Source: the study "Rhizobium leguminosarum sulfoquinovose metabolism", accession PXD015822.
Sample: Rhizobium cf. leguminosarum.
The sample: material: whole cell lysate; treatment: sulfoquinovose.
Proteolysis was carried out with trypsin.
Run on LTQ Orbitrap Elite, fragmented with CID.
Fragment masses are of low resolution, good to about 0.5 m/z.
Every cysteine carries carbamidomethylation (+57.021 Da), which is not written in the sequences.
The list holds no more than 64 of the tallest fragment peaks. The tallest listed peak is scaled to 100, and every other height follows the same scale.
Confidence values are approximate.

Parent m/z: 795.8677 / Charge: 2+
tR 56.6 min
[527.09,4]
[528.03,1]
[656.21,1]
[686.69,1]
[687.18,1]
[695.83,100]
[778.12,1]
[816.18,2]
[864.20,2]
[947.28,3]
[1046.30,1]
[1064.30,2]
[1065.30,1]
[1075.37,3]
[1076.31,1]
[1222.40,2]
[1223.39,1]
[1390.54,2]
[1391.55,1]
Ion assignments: 527.09 = y5, 656.21 = y6 +E, 947.28 = y8 +MC, 1075.37 = y9 +Q, 1390.54 = y12 +PAF, 695.83 = y12²⁺, 1064.30 = b9, 1046.30 = b9-H2O, 528.03 = y5 iso1, 1065.30 = b9 iso1, 1076.31 = y9 iso1, 1391.55 = y12 iso1
Peptide: SIPAFQMCEPGPEK
Match probability: 0.99
Modifications: only the fixed ones
Formula: C69H107N17O22S2
Theoretical neutral mass: 1589.7218 Da
Explained intensity: 92%
Bonds covered: 5 of 13
Order not shown by the fragments: S1-I2, P3-F5, M7-C8, P10-K14